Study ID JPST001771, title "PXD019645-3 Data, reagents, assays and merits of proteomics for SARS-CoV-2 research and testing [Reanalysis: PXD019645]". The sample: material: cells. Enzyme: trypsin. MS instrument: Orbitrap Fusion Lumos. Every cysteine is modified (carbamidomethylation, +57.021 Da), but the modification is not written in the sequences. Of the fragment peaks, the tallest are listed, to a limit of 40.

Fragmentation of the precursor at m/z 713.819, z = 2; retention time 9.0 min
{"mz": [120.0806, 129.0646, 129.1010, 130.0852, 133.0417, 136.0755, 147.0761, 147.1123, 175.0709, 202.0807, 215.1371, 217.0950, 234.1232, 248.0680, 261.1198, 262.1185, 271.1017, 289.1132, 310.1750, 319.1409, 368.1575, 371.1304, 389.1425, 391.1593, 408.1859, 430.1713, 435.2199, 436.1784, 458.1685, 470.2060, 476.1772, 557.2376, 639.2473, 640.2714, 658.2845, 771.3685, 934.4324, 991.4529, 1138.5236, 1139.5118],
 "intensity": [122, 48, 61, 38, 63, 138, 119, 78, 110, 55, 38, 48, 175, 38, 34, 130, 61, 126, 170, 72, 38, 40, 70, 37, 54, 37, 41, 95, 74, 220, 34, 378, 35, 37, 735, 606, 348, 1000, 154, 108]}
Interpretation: SSNFGYITSCYK
How sure: secure, 99%
PTMs: only the fixed ones | Monoisotopic mass: 1425.6235 Da | Intensity explained: 92% | Precursor neutral mass: 1425.623 Da
Peak assignments: 147.11 -> y1; 310.18 -> y2; 470.21 -> y3; 557.24 -> y4; 658.28 -> y5; 771.37 -> y6; 934.43 -> y7; 991.45 -> y8; 1138.52 -> y9; 175.07 -> b2; 289.11 -> b3; 436.18 -> b4; 129.10 -> y1-H2O; 130.09 -> y1-NH3; 640.27 -> y5-H2O; 271.10 -> b3-H2O; 476.18 -> b5-NH3; 147.08 -> a2; 261.12 -> a3; 408.19 -> a4; 202.08 -> internal-SN; 215.14 -> internal-IT; 234.12 -> internal-NF-CO; 248.07 -> internal-SC; 262.12 -> internal-NF; 319.14 -> internal-NFG; 368.16 -> internal-FGY; 435.22 -> internal-GYIT; 120.08 -> imm F; 133.04 -> imm C(cam); 136.08 -> imm Y